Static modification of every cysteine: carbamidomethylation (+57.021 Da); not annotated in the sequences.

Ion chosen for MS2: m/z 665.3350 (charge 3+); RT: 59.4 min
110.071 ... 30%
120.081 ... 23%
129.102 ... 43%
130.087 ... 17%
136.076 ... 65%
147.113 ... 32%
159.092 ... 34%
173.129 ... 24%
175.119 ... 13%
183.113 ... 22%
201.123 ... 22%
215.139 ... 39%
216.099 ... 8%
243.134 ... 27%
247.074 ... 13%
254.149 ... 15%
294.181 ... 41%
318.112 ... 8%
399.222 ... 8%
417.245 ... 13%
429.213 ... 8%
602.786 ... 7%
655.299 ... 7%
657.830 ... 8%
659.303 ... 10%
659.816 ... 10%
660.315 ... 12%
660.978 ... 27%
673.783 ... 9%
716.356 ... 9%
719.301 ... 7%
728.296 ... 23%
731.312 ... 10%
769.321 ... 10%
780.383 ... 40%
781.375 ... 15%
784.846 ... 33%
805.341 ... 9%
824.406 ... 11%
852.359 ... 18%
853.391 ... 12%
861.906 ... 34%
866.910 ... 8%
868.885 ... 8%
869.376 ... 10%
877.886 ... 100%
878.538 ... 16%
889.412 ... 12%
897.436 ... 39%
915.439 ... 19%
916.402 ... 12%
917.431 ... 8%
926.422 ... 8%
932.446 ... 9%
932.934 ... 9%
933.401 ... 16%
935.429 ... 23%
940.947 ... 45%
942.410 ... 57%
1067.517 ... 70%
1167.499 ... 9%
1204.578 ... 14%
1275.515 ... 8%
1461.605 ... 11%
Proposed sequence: ISAYGALNHPYFQDLER
Est. probability: 99%
Mods: none | Molecular formula: C91H132N24O27 | Theoretical neutral mass: 1992.9694 Da | Mass error: +6.9 ppm | Intensity explained: 39% | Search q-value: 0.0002 | From protein: Cyclin-dependent kinase 6 (Cdk6, Q64261) | Taxon: Mus musculus
Peak identities: 110.07: imm(H), 120.08: imm(F), 136.08: imm(Y), 173.13: a2, 175.12: y1, 183.11: b2-H2O, 201.12: b2, 254.15: b3-H2O, 417.25: y3, 602.79: y9^2+, 659.82: y10^2+, 660.32: y10^2+ isotope, 716.36: y11^2+, 780.38: y13^2+, 853.39: y14-NH3^2+, 861.91: y14^2+, 897.44: y15^2+, 932.45: y16-NH3^2+, 940.95: y16^2+, 1067.52: y8, 1204.58: y9

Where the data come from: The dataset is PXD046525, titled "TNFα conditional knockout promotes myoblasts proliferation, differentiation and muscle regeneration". Organism of origin: Mus musculus. Experimental condition: material: primary myoblasts; genotype: floxed control (Tnf flox); time: 2 days differentiation; extract: cytoplasmic protein fraction. The digest was prepared with trypsin. Fragmentation: HCD; instrument: Orbitrap Exploris 480.